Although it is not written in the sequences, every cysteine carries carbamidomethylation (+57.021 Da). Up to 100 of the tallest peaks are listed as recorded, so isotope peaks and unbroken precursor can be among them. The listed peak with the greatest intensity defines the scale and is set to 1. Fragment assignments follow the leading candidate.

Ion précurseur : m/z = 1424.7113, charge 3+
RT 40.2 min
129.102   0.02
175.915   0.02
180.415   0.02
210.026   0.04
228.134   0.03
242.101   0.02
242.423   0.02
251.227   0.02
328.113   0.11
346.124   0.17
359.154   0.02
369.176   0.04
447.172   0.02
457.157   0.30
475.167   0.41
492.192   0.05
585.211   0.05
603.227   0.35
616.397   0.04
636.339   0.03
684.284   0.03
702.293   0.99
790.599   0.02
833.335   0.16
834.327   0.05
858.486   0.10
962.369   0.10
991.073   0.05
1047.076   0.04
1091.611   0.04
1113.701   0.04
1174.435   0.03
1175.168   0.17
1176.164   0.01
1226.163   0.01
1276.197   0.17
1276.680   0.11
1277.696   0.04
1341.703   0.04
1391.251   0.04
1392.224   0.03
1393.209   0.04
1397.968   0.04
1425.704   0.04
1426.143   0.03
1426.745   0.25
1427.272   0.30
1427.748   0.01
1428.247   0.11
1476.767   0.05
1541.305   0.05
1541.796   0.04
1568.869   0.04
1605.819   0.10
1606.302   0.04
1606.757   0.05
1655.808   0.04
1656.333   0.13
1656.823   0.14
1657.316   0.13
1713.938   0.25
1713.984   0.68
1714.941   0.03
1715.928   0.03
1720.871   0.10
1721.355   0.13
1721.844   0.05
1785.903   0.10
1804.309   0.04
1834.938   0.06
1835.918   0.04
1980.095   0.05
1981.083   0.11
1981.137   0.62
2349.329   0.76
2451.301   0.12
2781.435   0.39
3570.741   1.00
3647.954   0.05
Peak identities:
616.397,y5
1713.984,y15
1981.137,y18 +PAV
991.073,y18^2
2349.329,y22
1175.168,y22^2
1276.197,y24^2 +TT
1391.251,y26^2 +TE
1426.745,y27^2 +A
1785.903,y33^2
346.124,b3 +[+42.0106]-SDT
475.167,b4 +E
603.227,b5 +Q
702.293,b6 +V
833.335,b7 +M
962.369,b8 +E
129.102,y1-H2O
1047.076,y19-NH3^2
328.113,b3-H2O
457.157,b4-H2O
585.211,b5-H2O
684.284,b6-H2O
1174.435,b10-H2O
447.172,a4
228.134,internal QV
359.154,internal TEQ
369.176,internal PAAE
Best match: [+42.0106]-SDTEQVMETEEVATETTPAAEPAVPEKMDVLTALKEVLK
Confidence: fairly high
Chemical formula: C183H303N43O69S2; Monoisotopic mass: 4271.0964 Da; Error: +3.7 ppm; Intensity explained: 56%; Species: Acanthamoeba castellanii; Order not fixed by the main ion series: S1-T3, T9-V12, T14-E15, P18-E21, P22-V24, P25-L34, K35-K39

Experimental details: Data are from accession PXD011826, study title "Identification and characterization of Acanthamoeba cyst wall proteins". The sample under study is from Acanthamoeba castellanii str. Neff. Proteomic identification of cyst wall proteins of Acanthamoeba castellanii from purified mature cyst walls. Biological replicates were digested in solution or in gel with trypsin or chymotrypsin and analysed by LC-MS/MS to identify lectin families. Recorded for this sample: strain: Neff; material: purified mature cyst walls. Proteolytic enzyme: trypsin.